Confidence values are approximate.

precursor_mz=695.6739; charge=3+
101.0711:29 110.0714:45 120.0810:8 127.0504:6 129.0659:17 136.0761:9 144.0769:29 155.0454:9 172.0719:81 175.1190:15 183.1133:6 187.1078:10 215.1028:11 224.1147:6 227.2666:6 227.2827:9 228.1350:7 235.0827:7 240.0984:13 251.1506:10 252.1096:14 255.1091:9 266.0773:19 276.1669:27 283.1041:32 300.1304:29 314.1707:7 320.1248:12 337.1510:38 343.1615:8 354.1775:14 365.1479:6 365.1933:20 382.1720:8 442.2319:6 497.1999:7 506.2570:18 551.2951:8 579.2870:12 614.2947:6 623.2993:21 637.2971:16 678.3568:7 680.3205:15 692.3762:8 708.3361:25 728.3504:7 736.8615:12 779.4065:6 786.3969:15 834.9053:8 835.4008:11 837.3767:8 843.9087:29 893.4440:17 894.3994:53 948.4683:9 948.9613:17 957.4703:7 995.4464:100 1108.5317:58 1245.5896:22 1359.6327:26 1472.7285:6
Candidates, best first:
#1 [Carbamyl]-QQVDVINHLTGEAMTETR | likely, 70%
Neutral mass: 2084.000 Da
Fragment annotation: {"175.1190": "y1 +R", "276.1669": "y2 +T", "506.2570": "y4 +TE", "637.2971": "y5 +M", "708.3361": "y6 +A", "837.3767": "y7 +E", "894.3994": "y8 +G", "995.4464": "y9 +T", "1108.5317": "y10 +L", "1245.5896": "y11 +H", "623.2993": "y11^2", "1359.6327": "y12 +N", "680.3205": "y12^2", "1472.7285": "y13 +I", "736.8615": "y13^2", "786.3969": "y14^2 +V", "843.9087": "y15^2 +D", "893.4440": "y16^2 +V", "957.4703": "y17^2 +Q", "172.0719": "b1 +[Carbamyl]-Q", "300.1304": "b2 +Q", "614.2947": "y11-H2O^2", "728.3504": "y13-NH3^2", "834.9053": "y15-H2O^2", "835.4008": "y15-NH3^2", "948.4683": "y17-H2O^2", "948.9613": "y17-NH3^2", "283.1041": "b2-NH3", "382.1720": "b3-NH3", "497.1999": "b4-NH3", "144.0769": "a1", "187.1078": "int VD-CO", "215.1028": "int VD", "224.1147": "int NH-CO", "228.1350": "int QV", "251.1506": "int HL", "252.1096": "int NH", "314.1707": "int VDV", "343.1615": "int QVD", "365.1933": "int INH", "442.2319": "int QVDV", "101.0711": "Q immonium", "110.0714": "H immonium"}

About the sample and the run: enzyme=trypsin. The fragmentation method was HCD.